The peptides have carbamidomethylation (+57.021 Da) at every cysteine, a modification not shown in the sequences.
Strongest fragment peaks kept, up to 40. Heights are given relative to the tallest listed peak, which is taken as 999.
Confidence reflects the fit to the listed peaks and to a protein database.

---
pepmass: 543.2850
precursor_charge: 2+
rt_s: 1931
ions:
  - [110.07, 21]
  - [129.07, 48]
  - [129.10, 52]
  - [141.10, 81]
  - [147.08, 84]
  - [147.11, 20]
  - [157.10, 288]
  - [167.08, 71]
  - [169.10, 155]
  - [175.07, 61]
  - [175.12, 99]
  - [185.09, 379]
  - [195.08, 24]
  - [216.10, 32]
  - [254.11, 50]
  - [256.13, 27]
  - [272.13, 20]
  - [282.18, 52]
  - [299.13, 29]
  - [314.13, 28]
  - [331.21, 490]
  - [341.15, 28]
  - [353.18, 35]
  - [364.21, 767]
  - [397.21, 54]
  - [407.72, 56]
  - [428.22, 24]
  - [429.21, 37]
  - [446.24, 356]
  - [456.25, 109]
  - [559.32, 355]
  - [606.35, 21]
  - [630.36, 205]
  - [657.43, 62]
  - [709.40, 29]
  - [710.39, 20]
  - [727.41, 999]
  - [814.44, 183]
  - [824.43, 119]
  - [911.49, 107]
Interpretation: SSPSPALN[+0.9840]GVR
ID confidence: secure
Modifications: deamidation on N8
Molecular formula: C45H76N14O17
Precursor error: +3.8 ppm
Bond coverage: 8 of 10
Organism: Homo sapiens
Observed mass: 1084.555 Da
Order not fixed by the main ion series: G9-V10
Peak assignments: y1 (175.12) | y3 (331.21) | y4 (446.24) | y5 (559.32) | y6 (630.36) | y7 (727.41) | y7^2 (364.21) | y8 (814.44) | y8^2 (407.72) | y9 (911.49) | y9^2 (456.25) | b2 (175.07) | b3 (272.13) | y4-H2O (428.22) | y4-NH3 (429.21) | b3-H2O (254.11) | b4-H2O (341.15) | a2 (147.08) | internal-GV-CO (129.10) | internal-PA-CO (141.10) | internal-GV (157.10) | internal-SP-H2O (167.08) | internal-PA (169.10) | internal-SP (185.09) | internal-SPA (256.13) | internal-PAL (282.18) | internal-PSPA (353.18) | internal-PALN[+0.9840] (397.21)

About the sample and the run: The sample was obtained from Homo sapiens. Note that fragmentation was by HCD.